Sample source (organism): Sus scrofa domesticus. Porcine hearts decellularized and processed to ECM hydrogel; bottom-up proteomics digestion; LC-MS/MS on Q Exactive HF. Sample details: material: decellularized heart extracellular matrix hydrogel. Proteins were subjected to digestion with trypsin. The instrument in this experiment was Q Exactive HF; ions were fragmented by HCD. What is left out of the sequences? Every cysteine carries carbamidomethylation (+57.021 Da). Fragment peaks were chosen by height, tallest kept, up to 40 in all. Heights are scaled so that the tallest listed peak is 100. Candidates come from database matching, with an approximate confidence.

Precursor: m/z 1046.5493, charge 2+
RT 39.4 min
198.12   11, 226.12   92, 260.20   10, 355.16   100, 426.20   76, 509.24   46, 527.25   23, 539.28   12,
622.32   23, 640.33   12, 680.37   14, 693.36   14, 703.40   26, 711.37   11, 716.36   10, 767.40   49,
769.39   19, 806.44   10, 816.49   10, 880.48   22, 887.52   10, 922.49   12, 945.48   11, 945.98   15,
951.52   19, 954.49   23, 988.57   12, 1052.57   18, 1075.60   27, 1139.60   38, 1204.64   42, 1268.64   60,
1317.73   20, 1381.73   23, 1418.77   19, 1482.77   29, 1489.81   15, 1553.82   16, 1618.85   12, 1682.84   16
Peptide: ALPQEATIESTAISSSM[Oxidation]VIK
Match confidence: firm
Bonds covered: 13 of 19
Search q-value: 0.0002
Measured neutral mass: 2091.084 Da
Residues the ladder does not order: A1-L2, P3-Q4, S15-V18, I19-K20
Peak assignments:
| m/z | ion |
|---|---|
| 260.20 | y2+ |
| 680.37 | y6+ |
| 767.40 | y7+ |
| 880.48 | y8+ |
| 951.52 | y9+ |
| 1052.57 | y10+ |
| 1139.60 | y11+ |
| 1268.64 | y12+ |
| 1381.73 | y13+ |
| 1482.77 | y14+ |
| 1553.82 | y15+ |
| 1682.84 | y16+ |
| 954.49 | y18++ |
| 539.28 | b5+ |
| 711.37 | b7+ |
| 703.40 | y7-CH4SO+ |
| 887.52 | y9-CH4SO+ |
| 988.57 | y10-CH4SO+ |
| 1075.60 | y11-CH4SO+ |
| 1204.64 | y12-CH4SO+ |
| 1317.73 | y13-CH4SO+ |
| 1418.77 | y14-CH4SO+ |
| 1489.81 | y15-CH4SO+ |
| 1618.85 | y16-CH4SO+ |
| 922.49 | y18-CH4SO++ |
| 945.48 | y18-H2O++ |
| 945.98 | y18-NH3++ |
| 693.36 | b7-H2O+ |
| 806.44 | b8-H2O+ |
| 198.12 | internal PQ-CO |
| 226.12 | internal PQ |
| 355.16 | internal PQE |
| 426.20 | internal PQEA |
| 527.25 | internal PQEAT |
| 640.33 | internal PQEATI |